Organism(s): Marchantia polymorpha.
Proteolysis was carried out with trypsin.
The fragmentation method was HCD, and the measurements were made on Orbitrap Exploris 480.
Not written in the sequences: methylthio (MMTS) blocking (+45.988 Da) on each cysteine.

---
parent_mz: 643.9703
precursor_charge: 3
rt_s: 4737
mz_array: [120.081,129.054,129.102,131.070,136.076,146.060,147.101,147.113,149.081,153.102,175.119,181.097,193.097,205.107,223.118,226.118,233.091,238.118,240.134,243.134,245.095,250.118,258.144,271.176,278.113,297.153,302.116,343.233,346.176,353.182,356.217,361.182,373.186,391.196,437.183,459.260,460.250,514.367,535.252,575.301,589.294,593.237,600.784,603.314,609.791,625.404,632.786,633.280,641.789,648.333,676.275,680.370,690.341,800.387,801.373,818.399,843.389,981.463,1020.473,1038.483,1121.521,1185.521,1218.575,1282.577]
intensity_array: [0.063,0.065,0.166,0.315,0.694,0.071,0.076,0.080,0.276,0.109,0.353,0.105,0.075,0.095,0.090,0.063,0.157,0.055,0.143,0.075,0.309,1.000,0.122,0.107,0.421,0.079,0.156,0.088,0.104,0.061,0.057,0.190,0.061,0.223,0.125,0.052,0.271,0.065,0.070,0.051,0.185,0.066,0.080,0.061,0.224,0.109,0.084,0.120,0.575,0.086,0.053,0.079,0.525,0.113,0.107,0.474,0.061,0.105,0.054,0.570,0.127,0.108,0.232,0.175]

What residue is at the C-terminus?
Arginine, written R.

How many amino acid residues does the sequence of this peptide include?
17 residues long.

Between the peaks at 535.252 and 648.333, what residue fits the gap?
Here the gap is 113.081, a match for leucine or isoleucine (L/I) with its residue mass of 113.084.

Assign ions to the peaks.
{"175.119": "y1", "361.182": "y3", "181.097": "y3^2", "460.250": "y4", "589.294": "y5", "690.341": "y6", "818.399": "y7", "981.463": "y8", "1038.483": "y9", "1185.521": "y10", "1282.577": "y11", "641.789": "y11^2", "278.113": "b2", "391.196": "b3", "535.252": "b5", "648.333": "b6", "800.387": "y7-H2O", "801.373": "y7-NH3", "1020.473": "y9-H2O", "1121.521": "y10-CH4SO", "1218.575": "y11-CH4SO", "609.791": "y11-CH4SO^2", "632.786": "y11-H2O^2", "633.280": "y11-NH3^2", "373.186": "b3-H2O", "250.118": "a2", "240.134": "internal-ISG-H2O", "245.095": "internal-PM(ox)", "258.144": "internal-ISG", "302.116": "internal-PM(ox)G", "593.237": "internal-PM(ox)GYQ", "136.076": "imm Y"}

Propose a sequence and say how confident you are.
NYISGLPM(ox)GYQTEVGER, probability 0.98

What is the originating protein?
Uncharacterized protein (Mp_3g11830, A0AAF6AZU5), residues 1184 to 1200; the same sequence is also encoded elsewhere (other genes: 1).

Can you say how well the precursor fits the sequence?
The theoretical value, m/z 643.9719, yields a relative error of -2.5 ppm.

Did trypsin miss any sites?
No, none.

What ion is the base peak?
m/z 250.118 corresponds to a2, i.e. the first 2 residues (NY), charge 1+, minus CO.